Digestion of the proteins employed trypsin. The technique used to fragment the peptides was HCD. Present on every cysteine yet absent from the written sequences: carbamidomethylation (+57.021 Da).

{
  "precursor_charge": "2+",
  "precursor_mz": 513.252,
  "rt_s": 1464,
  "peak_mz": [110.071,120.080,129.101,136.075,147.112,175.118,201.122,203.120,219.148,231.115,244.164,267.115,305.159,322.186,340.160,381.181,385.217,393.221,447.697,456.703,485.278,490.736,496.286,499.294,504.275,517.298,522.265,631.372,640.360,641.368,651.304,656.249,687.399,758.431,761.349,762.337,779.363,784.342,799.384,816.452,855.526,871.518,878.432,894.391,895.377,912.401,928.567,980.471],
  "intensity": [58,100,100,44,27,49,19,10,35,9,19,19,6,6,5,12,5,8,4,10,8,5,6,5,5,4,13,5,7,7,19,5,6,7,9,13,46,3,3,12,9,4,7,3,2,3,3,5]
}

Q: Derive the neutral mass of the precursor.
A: 1024.489 Da [(m/z − 1.00728) × 2].

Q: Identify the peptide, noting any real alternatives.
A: {"FVQEEAFR": "99%"}

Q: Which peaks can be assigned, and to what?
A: 120.080: imm(F); 175.118: y1; 219.148: a2; 305.159: y2-NH3; 322.186: y2; 381.181: y6-H2O(2+); 393.221: y3; 522.265: y4; 651.304: y5; 761.349: y6-H2O; 762.337: y6-NH3; 779.363: y6; 878.432: y7

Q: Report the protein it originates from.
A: Centrosomal protein of 97 kDa (CEP97, Q8IW35), residues 619 to 626.

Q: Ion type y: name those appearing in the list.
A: y1, y2, y3, y4, y5, y6 and y7.

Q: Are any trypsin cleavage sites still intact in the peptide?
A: None.

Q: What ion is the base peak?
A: m/z 120.080, ion imm(F), the immonium ion of phenylalanine.